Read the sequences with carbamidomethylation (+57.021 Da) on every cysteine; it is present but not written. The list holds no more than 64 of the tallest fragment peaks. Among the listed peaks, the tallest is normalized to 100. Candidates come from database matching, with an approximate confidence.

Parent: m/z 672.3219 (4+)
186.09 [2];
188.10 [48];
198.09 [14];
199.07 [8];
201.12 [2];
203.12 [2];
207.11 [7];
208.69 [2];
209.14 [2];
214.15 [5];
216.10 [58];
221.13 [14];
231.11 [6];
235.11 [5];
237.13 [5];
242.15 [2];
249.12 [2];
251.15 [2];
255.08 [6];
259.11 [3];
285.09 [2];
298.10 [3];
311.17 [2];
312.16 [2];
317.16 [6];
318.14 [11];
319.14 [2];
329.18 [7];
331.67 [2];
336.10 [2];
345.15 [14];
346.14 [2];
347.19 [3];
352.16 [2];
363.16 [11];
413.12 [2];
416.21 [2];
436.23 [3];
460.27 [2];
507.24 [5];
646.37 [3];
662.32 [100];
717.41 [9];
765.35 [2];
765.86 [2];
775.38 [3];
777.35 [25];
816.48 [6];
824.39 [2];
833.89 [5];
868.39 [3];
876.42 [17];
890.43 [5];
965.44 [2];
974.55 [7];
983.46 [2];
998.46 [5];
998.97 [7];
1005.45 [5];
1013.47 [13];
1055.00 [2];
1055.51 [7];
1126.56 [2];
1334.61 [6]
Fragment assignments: a2 at 188.10, b2-H2O at 198.09, b2-NH3 at 199.07, int. LS at 201.12, int. FS-CO at 207.11, int. HV-CO at 209.14, int. QL-CO at 214.15, b2 at 216.10, int. TF-CO at 221.13, int. TF-H2O at 231.11, int. FS at 235.11, int. HV at 237.13, int. QL at 242.15, int. TF at 249.12, int. LH at 251.15, int. HC at 298.10, int. SQL-H2O at 311.17, int. VDP at 312.16, int. SQL at 329.18, y5++ at 331.67, b3-H2O at 345.15, b3-NH3 at 346.14, int. HVD at 352.16, b3 at 363.16, int. HCD at 413.12, int. SQLS at 416.21, y3 at 436.23, y8++ at 507.24, y5 at 662.32, y12++ at 765.35, y12++ iso1 at 765.86, y19+++ at 775.38, y6 at 777.35, y20+++ at 824.39, y13++ at 833.89, y7 at 876.42, y14++ at 890.43, y16++ at 998.46, y16++ iso1 at 998.97, y8 at 1013.47, y17++ at 1055.00, y9 at 1126.56
Candidate: NTFSQLSELHCDKLHVDPENFR, probability 0.99
Modifications: only the fixed ones | Molecular formula: C116H176N34O38S | Theoretical neutral mass: 2685.2605 Da | Precursor mass error: -0.8 ppm | Bond coverage: 13 of 21 | Measured neutral mass: 2685.258 Da

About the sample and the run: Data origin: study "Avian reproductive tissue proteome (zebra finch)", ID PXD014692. This sample is of Taeniopygia guttata origin. Sample conditions: run type: fraction series; extract: RIPA buffer protein extract, SDS-PAGE in-gel tryptic digest. Digestion enzyme: trypsin. Instrument: Q Exactive; fragmentation: HCD.